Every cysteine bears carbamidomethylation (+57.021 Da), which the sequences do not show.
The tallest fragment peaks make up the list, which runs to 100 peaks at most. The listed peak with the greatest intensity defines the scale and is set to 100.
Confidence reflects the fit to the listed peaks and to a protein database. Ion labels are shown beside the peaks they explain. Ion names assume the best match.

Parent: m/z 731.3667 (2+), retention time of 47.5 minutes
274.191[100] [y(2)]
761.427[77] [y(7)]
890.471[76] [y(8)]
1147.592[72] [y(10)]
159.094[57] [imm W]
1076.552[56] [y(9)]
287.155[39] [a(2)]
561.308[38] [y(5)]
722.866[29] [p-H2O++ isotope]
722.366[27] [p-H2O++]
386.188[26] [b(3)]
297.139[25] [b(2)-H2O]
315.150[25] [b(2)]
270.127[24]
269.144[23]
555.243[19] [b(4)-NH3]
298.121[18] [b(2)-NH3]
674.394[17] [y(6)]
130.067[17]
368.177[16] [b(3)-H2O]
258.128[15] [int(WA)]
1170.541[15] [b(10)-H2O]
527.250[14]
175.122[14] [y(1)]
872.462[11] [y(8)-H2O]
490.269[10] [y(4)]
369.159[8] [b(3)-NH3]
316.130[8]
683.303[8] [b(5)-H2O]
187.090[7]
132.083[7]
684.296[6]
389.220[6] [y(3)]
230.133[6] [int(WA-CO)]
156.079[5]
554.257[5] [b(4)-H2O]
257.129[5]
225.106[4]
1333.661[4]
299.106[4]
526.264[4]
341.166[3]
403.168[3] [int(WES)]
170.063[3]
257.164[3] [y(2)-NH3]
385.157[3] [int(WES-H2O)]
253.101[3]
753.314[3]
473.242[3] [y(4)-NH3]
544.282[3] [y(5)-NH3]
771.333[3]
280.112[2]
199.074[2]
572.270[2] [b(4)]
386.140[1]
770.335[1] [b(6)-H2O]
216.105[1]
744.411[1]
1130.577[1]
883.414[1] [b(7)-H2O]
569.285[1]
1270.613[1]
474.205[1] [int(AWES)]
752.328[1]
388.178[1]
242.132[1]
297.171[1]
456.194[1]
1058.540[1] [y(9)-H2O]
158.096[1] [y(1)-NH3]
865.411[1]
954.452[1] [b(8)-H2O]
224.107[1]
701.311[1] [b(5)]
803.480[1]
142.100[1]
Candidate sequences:
1. QWAWESIATDVR 0.99
Mods: none
Precursor mass error: +9.6 ppm
Matched intensity: 83%
Bonds covered: 10 of 11
Protein: Testis-specific protein 10-interacting protein (TSGA10IP, Q3SY00)
Residues: 109-120
Neutral mass: 1460.719 Da

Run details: Taxon: Homo sapiens. The method of fragmentation was HCD.